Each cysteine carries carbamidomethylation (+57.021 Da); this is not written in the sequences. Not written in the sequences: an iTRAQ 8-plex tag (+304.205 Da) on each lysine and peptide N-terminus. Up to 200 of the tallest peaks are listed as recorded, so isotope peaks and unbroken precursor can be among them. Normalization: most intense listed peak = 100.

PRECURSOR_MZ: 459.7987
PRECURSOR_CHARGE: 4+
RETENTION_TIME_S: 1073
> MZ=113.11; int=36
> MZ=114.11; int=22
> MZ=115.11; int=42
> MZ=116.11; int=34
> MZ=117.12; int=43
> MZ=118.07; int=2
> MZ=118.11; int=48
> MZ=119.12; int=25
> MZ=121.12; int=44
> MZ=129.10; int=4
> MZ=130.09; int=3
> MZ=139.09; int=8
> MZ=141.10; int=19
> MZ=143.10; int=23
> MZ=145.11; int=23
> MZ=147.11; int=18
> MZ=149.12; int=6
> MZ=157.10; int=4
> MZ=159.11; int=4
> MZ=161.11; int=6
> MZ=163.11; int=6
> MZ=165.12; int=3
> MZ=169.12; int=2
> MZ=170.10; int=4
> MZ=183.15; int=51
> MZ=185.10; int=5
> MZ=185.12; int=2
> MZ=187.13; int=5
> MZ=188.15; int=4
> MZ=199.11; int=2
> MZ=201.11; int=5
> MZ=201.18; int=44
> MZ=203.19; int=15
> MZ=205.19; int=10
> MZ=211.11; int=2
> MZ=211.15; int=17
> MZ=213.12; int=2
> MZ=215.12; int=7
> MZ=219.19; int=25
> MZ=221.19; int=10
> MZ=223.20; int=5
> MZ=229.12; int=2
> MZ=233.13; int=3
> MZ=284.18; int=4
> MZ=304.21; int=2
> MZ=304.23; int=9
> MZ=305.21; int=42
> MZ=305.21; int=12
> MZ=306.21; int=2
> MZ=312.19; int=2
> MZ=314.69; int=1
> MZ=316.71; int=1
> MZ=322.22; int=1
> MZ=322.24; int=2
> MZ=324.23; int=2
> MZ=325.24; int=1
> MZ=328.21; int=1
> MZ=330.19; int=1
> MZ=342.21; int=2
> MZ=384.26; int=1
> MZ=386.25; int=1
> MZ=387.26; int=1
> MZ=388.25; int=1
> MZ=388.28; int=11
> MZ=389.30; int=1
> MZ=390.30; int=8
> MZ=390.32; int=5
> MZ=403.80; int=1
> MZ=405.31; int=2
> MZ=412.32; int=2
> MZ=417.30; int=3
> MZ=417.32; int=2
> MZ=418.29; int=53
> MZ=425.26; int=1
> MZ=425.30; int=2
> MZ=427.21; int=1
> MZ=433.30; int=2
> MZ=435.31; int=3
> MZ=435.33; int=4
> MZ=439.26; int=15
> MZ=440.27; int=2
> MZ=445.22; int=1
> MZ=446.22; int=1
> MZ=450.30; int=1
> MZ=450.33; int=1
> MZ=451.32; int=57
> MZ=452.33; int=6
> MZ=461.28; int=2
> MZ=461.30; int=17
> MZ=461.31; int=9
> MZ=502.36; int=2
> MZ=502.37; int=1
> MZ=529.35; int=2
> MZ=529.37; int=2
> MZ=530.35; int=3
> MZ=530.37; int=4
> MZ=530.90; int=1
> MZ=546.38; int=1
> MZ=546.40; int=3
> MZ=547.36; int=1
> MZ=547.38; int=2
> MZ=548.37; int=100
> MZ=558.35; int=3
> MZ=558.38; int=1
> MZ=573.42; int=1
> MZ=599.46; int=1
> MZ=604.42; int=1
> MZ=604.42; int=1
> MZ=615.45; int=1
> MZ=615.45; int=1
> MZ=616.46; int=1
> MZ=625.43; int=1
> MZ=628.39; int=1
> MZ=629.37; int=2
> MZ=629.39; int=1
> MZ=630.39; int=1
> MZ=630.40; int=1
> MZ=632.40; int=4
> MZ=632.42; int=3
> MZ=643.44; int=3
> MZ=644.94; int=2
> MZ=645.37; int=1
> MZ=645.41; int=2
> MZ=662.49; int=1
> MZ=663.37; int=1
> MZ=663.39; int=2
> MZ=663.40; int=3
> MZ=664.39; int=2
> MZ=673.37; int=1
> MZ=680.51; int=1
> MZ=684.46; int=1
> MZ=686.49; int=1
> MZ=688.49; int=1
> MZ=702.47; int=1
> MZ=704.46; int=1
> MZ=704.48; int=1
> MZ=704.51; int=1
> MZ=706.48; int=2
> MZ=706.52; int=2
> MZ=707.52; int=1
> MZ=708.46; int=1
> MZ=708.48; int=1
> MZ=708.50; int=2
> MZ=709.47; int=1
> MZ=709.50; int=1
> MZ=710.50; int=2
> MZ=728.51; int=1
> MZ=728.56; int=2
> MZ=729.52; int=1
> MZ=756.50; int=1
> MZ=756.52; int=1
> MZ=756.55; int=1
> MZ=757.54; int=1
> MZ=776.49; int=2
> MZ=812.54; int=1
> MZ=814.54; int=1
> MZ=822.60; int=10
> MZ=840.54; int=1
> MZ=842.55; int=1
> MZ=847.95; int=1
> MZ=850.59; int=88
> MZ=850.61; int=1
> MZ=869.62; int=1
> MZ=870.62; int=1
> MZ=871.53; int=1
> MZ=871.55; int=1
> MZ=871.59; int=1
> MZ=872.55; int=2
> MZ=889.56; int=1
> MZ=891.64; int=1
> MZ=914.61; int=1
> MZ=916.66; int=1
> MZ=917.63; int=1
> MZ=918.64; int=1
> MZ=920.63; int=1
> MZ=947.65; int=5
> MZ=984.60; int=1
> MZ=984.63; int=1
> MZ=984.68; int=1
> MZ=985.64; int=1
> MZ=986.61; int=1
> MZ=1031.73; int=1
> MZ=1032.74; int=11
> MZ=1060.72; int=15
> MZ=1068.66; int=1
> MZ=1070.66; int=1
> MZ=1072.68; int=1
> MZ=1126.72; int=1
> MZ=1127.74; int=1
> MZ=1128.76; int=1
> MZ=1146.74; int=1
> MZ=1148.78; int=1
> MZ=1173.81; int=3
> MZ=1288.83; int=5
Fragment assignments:
  451.32 y1 +K
  548.37 y2 +P
  663.40 y3 +D
  776.49 y4 +I
  889.56 y5 +I
  986.61 y6 +P
  418.29 b1 +I
  850.59 b2 +K
  947.65 b3 +P
  1060.72 b4 +I
  1173.81 b5 +I
  1288.83 b6 +D
  644.94 b6^2
  433.30 y1-18
  645.37 y3-18
  871.55 y5-18
  872.55 y5-17
  390.30 a1
  822.60 a2
  1032.74 a4
  643.44 KPI internal
  756.52 KPII internal
  305.21 intact tag
  113.11 reporter
  114.11 reporter
  115.11 reporter
  116.11 reporter
  117.12 reporter
  118.11 reporter
  119.12 reporter
Sequence: IKPIIDPK (prob. 99%)
Modified residues: only the fixed ones; Elemental formula: C65[13C]21H150N19[15N]3O20; Calculated mass: 1835.2012 Da; Precursor error: -19.3 ppm; Share of listed intensity explained: 51%; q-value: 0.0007; Order taken from the database: none

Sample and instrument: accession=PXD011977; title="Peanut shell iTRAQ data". Sample source (organism): Arachis hypogaea. Recorded for this sample: run type: fraction series; material: shell; extract: high-pH reversed-phase peptide fraction; itraq channels: mixed treatment conditions. For digestion, trypsin was used. MS used: TripleTOF 5600.